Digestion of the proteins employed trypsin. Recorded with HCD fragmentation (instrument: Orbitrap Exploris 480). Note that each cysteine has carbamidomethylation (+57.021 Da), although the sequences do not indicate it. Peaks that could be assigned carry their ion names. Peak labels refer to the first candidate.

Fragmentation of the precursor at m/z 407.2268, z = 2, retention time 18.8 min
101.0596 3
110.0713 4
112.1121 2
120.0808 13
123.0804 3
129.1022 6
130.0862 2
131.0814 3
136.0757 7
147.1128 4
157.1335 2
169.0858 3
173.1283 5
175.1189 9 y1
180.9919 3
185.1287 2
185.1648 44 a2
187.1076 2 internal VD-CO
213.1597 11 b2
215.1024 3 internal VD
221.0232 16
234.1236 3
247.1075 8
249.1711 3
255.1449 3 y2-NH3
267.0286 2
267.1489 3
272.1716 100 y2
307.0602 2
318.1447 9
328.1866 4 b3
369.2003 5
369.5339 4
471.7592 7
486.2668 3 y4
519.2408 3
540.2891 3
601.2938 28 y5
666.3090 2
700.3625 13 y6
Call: IVDVDPR
Estimated probability: 0.99
Next best: nothing close
Chemical formula: C35H60N10O12
Monoisotopic mass: 812.4392 Da
Precursor error: -0.2 ppm
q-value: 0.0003
From protein: Phosphoribosylformylglycinamidine synthase subunit PurL (purL, A0AA37C0A4)
Protein positions: 371-377
Organism: Streptomyces albidoflavus
Neutral mass: 812.439 Da